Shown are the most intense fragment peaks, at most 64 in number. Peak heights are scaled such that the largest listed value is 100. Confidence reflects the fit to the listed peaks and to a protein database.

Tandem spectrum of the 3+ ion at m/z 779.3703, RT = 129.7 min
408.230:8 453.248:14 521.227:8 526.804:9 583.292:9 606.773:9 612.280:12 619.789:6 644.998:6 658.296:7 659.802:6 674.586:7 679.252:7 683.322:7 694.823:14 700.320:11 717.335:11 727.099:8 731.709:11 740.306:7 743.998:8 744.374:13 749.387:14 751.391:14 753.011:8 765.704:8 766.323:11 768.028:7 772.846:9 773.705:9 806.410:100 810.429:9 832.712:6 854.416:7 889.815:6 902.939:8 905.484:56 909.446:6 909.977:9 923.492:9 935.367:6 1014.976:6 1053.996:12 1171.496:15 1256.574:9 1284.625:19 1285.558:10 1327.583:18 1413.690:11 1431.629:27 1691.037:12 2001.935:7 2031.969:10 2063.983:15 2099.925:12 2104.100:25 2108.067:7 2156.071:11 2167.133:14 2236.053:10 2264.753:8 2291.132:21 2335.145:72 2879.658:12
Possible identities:
1. VEGTEPTTAFNLFVGNLNFNK + an aluminium ion in place of three protons (+23.958 Da) (site open): weak
Peak identities: 408.23 is y3, 749.39 is y6, 806.41 is y7, 905.48 is y8, 453.25 is y8++, 1171.50 is b11, 1431.63 is b13, 773.71 is parent-NH3+++

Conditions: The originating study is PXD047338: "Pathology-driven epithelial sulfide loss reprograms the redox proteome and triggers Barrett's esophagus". The sample comes from Homo sapiens. The proteins were cleaved with trypsin. The mass spectrometer was timsTOF Pro 2.